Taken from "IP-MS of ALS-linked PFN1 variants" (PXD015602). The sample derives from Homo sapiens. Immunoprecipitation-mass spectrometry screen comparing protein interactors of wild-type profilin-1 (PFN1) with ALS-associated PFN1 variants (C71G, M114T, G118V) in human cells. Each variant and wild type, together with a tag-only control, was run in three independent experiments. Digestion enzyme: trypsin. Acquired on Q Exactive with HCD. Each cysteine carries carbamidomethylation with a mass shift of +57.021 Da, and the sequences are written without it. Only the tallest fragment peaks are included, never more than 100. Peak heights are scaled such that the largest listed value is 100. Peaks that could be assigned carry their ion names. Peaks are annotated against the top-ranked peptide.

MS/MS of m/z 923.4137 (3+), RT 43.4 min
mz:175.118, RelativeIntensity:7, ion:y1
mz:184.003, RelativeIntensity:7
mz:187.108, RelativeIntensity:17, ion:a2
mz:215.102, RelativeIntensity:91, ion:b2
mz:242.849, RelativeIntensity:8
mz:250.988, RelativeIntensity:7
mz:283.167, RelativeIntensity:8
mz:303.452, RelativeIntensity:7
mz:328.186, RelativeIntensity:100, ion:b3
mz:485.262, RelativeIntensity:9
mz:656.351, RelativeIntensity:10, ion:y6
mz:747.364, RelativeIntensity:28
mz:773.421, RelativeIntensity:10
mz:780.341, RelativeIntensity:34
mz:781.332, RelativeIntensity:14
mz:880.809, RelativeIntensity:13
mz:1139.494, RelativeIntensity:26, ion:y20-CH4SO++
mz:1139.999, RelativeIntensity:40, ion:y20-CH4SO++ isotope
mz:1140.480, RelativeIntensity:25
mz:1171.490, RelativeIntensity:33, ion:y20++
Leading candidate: DVLVPDYGM(+15.99)SNLTACNWCHGTSVR
How sure: 0.60
Precursor neutral mass: 2767.219 Da